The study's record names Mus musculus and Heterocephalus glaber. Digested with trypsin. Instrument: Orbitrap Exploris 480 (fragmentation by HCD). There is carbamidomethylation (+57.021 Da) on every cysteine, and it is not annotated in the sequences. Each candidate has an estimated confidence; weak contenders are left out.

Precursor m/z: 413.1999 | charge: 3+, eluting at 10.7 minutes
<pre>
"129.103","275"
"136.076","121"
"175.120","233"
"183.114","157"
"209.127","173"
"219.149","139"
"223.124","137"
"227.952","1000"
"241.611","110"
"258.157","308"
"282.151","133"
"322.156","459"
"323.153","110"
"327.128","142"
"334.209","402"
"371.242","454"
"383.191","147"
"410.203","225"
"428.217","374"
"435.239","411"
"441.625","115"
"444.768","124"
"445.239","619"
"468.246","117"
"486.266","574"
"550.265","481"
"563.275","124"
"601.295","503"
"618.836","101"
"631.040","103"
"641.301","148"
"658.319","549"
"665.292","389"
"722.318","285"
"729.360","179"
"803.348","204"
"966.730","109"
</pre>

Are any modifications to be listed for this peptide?
Yes, the peptide bears oxidation on M10.

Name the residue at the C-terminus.
Arginine, R.

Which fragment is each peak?
175.120 (y1) | 322.156 (y2) | 435.239 (y3) | 550.265 (y4) | 665.292 (y5) | 722.318 (y6) | 445.239 (b4) | 223.124 (b4++) | 803.348 (b8) | 258.157 (y2-CH4SO) | 371.242 (y3-CH4SO) | 486.266 (y4-CH4SO) | 601.295 (y5-CH4SO) | 658.319 (y6-CH4SO) | 428.217 (b4-NH3)

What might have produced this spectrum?
1) KSTQAGDDLM[Oxidation]R (confidence 99%)

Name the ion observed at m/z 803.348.
Ion: b8. m/z: 803.348. Corresponds to the first 8 residues (KSTQAGDD), charge 1+.

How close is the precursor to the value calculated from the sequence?
Computed m/z 413.1996, giving +0.8 ppm error.

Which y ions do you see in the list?
y1, y2, y3, y4, y5 and y6.